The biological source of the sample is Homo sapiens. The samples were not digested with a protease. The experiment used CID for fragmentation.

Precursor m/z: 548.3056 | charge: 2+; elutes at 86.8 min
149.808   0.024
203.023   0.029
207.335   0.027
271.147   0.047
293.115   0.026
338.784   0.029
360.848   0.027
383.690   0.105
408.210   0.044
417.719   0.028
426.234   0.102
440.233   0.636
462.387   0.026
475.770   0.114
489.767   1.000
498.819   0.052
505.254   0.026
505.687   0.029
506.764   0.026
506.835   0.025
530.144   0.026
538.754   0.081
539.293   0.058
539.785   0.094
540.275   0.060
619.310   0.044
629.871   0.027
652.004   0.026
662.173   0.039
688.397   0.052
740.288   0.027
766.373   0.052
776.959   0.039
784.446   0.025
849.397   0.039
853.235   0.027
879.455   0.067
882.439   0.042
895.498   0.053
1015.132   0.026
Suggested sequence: NRHPNFLVV (confident, 99%)
Chemical formula: C50H78N16O12
Monoisotopic mass: 1094.5985 Da
Intensity explained: 66%
Backbone bonds with an ion: 6 of 8
Taxon: Homo sapiens
Neutral mass: 1094.597 Da
Assignments:
149.808   0.024 = n/a
203.023   0.029 = n/a
207.335   0.027 = n/a
271.147   0.047 = b2
293.115   0.026 = n/a
338.784   0.029 = n/a
360.848   0.027 = n/a
383.690   0.105 = b6 2+
408.210   0.044 = b3
417.719   0.028 = n/a
426.234   0.102 = n/a
440.233   0.636 = b7 2+
462.387   0.026 = n/a
475.770   0.114 = n/a
489.767   1.000 = b8 2+
498.819   0.052 = n/a
505.254   0.026 = n/a
505.687   0.029 = n/a
506.764   0.026 = n/a
506.835   0.025 = n/a
530.144   0.026 = n/a
538.754   0.081 = n/a
539.293   0.058 = parent-H2O 2+
539.785   0.094 = parent-NH3 2+
540.275   0.060 = n/a
619.310   0.044 = b5
629.871   0.027 = n/a
652.004   0.026 = n/a
662.173   0.039 = n/a
688.397   0.052 = y6
740.288   0.027 = n/a
766.373   0.052 = b6
776.959   0.039 = n/a
784.446   0.025 = n/a
849.397   0.039 = n/a
853.235   0.027 = n/a
879.455   0.067 = b7
882.439   0.042 = n/a
895.498   0.053 = n/a
1015.132   0.026 = n/a